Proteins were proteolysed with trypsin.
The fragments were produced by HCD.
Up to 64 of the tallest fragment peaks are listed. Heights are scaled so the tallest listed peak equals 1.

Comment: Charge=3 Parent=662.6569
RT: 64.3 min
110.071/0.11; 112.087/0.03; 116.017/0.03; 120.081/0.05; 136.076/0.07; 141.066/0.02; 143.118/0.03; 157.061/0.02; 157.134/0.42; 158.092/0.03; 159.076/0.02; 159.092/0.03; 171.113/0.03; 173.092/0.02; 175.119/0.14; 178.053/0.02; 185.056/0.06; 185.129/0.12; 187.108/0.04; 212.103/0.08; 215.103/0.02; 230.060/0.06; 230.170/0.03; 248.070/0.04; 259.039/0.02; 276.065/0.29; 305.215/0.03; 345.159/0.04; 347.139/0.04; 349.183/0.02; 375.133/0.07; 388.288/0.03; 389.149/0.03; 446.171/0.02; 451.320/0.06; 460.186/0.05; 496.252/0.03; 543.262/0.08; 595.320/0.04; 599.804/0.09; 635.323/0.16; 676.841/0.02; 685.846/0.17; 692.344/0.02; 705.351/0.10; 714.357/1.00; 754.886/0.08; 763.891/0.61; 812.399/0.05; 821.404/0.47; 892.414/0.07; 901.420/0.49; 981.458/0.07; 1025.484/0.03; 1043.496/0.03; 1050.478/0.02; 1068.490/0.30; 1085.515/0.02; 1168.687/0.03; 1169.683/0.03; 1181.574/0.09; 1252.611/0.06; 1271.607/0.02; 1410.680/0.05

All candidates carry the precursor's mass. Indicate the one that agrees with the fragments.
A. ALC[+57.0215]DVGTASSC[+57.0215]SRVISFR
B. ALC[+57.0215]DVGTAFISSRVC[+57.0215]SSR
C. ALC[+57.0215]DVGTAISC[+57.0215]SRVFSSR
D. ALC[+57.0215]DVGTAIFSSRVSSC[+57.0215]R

The answer is C. Looking at matched b and y ions, we get 11 for A, 12 for B, 16 for C and 13 for D.

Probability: 99%
Ions assigned: 175.119 = y1; 349.183 = y3; 496.252 = y4; 595.320 = y5; 1085.515 = y9; 543.262 = y9++; 599.804 = y10++; 635.323 = y11++; 685.846 = y12++; 714.357 = y13++; 763.891 = y14++; 821.404 = y15++; 901.420 = y16++; 185.129 = b2; 345.159 = b3; 460.186 = b4; 158.092 = y1-NH3; 981.458 = y8-NH3; 1068.490 = y9-NH3; 1181.574 = y10-NH3; 1252.611 = y11-NH3; 676.841 = y12-H2O++; 1410.680 = y13-NH3; 705.351 = y13-H2O++; 754.886 = y14-H2O++; 812.399 = y15-H2O++; 892.414 = y16-H2O++; 157.134 = a2; 141.066 = internal GT-H2O; 159.076 = internal GT; 173.092 = internal TA; 187.108 = internal DV-CO; 215.103 = internal DV; 230.060 = internal SC[+57.0215]-H2O; 248.070 = internal SC[+57.0215]; 276.065 = internal C[+57.0215]D; 375.133 = internal C[+57.0215]DV; 389.149 = internal LC[+57.0215]D; 112.087 = immonium R-NH3; 120.081 = immonium F